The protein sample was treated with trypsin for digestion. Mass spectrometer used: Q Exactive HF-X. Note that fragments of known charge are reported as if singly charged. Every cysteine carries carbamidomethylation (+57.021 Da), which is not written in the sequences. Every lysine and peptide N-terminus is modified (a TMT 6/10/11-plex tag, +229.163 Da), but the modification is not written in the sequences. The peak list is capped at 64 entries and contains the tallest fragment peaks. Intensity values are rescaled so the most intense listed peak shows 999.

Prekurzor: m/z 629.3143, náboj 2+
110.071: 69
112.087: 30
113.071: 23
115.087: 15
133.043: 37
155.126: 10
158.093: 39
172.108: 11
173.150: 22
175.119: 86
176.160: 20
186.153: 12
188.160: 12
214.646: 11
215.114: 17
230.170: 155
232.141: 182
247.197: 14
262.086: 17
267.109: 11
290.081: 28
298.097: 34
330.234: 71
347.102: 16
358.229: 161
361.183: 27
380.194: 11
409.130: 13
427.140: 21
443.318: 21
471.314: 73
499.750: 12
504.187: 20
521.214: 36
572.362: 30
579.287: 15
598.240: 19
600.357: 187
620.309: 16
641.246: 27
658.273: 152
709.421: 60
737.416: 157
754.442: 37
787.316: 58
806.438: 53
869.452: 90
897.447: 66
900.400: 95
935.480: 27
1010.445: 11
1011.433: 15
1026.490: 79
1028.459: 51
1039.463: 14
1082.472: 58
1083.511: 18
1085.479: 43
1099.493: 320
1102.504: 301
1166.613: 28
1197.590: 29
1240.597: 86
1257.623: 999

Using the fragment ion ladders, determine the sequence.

A precursor at m/z 629.3143 with charge 2+ means a neutral mass of 1256.614 Da.

For the y series, read from the C-terminus and start from water plus a proton (19.018):
y1 175.119: +156.101 = R
y2 232.141: +57.022 = G
y3 361.183: +129.042 = E
y4 521.214: +160.031 = C(+57.02)
y5 658.273: +137.059 = H
y6 787.316: +129.043 = E
y7 900.400: +113.084 = L/I
Step from the last y ion to MH+: 357.22 = Q with the terminal +229.16

b ladder, read from the N-terminal end, beginning with a proton (1.007):
b1 358.229: +357.222 = Q with the terminal +229.16
b2 471.314: +113.085 = L/I
b3 600.357: +129.043 = E
b4 737.416: +137.059 = H
b5 897.447: +160.031 = C(+57.02)
b6 1026.490: +129.043 = E
b7 1083.511: +57.021 = G
MH+ - H2O - last b ion: 156.10 = R

The matching sequence is QIEHCEGR, which has a calculated mass of 1256.613 Da. Note that the steps do not separate L from I.

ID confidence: 99%
Annotation: {"175.119": "y1", "232.141": "y2", "361.183": "y3", "521.214": "y4", "658.273": "y5", "787.316": "y6", "900.400": "y7", "358.229": "b1", "471.314": "b2", "600.357": "b3", "737.416": "b4", "897.447": "b5", "1026.490": "b6", "1083.511": "b7", "158.093": "y1-NH3", "215.114": "y2-NH3", "504.187": "y4-NH3", "641.246": "y5-NH3", "330.234": "a1", "443.318": "a2", "572.362": "a3", "709.421": "a4", "869.452": "a5", "620.309": "parent-H2O++", "1257.623": "parent", "347.102": "int(CEG)", "380.194": "int(IEH)", "409.130": "int(EHC-H2O)", "427.140": "int(EHC)", "110.071": "H immonium", "112.087": "R-NH3 immonium", "133.043": "C(cam) immonium", "230.170": "cleaved tag"}